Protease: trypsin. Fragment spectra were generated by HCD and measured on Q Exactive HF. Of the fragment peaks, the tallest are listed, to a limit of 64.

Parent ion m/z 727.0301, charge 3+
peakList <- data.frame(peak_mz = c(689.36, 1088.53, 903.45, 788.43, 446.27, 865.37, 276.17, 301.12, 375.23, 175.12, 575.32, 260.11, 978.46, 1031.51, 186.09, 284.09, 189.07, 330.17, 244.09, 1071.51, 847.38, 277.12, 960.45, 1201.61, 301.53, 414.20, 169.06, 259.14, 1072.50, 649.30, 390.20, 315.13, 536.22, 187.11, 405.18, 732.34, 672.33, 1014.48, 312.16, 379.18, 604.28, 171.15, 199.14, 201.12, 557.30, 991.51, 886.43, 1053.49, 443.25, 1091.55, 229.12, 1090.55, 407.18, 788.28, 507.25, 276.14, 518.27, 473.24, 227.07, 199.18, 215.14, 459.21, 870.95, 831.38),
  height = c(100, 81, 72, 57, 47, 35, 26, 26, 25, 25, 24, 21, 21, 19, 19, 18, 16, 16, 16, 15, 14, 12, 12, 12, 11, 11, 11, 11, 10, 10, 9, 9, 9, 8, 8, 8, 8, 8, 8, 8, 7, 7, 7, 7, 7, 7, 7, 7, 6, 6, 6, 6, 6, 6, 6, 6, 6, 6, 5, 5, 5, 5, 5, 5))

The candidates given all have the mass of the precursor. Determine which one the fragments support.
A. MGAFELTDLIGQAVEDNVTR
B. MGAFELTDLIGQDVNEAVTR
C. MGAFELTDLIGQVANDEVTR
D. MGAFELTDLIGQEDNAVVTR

B, which is MGAFELTDLIGQDVNEAVTR. b and y ions with a match: 15 for A, 19 for B, 15 for C and 15 for D.

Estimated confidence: 99%
Marked peaks:
| m/z | ion |
|---|---|
| 175.12 | y1 |
| 186.09 | GQ internal |
| 189.07 | b2 |
| 201.12 | VT internal |
| 215.14 | LT internal |
| 229.12 | DL internal |
| 244.09 | QD internal |
| 259.14 | y2-NH3 |
| 260.11 | b3 |
| 276.14 | GAF internal |
| 276.17 | y2 |
| 277.12 | FE internal |
| 301.12 | GQD internal |
| 312.16 | LTD-H2O internal |
| 315.13 | NEA internal |
| 330.17 | LTD internal |
| 375.23 | y3 |
| 379.18 | a4 |
| 390.20 | FEL internal |
| 405.18 | GAFE internal |
| 407.18 | b4 |
| 414.20 | IGQD internal |
| 443.25 | LTDL internal |
| 446.27 | y4 |
| 459.21 | ELTD internal |
| 507.25 | y9-H2O^2 |
| 536.22 | b5 |
| 557.30 | y5-H2O |
| 575.32 | y5 |
| 649.30 | b6 |
| 672.33 | y6-NH3 |
| 689.36 | y6 |
| 732.34 | b7-H2O |
| 788.43 | y7 |
| 865.37 | b8 |
| 886.43 | y8-NH3 |
| 903.45 | y8 |
| 960.45 | b9-H2O |
| 978.46 | b9 |
| 1014.48 | y9-NH3 |
| 1031.51 | y9 |
| 1071.51 | y10-NH3 |
| 1088.53 | y10 |
| 1091.55 | b10 |
| 1201.61 | y11 |